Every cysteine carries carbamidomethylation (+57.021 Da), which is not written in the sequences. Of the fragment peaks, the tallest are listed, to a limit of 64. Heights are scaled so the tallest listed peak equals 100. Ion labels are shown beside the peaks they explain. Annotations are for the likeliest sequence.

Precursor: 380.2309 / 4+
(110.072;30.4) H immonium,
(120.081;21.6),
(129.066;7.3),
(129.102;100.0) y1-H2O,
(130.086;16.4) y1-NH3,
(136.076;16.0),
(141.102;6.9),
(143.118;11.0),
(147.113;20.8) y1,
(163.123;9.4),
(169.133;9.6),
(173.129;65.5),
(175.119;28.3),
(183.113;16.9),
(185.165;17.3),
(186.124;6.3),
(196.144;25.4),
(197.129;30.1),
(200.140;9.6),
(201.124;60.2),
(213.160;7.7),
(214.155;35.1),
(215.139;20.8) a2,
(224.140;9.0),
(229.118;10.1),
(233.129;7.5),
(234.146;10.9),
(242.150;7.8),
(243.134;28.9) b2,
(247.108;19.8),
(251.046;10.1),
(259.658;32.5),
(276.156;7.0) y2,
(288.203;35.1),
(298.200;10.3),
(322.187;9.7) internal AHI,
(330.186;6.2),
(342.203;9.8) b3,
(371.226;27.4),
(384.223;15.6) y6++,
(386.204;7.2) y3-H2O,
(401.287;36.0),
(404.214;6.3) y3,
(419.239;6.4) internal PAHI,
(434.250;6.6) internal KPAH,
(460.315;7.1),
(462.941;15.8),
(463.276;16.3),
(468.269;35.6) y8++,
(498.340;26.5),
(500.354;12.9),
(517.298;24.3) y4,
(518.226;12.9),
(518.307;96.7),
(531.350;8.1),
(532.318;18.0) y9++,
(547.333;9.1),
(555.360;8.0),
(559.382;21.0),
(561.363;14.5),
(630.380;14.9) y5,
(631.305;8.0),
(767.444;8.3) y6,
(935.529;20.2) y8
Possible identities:
1) LEVIKPAHILQEK - 0.99
Modified residues: none
Calculated mass: 1516.8977 Da
Bonds covered: 10 of 12
From protein: Eukaryotic translation initiation factor 3 subunit A (EIF3A, Q14152)

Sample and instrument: The sample was taken from Homo sapiens. Recorded for this sample: run type: fraction series; strain: Hep3B; material: cells; health: hepatocellular carcinoma; method: Q Exactive, data-dependent LC-MS/MS; fraction: fraction 9. MS/MS fragmentation: HCD.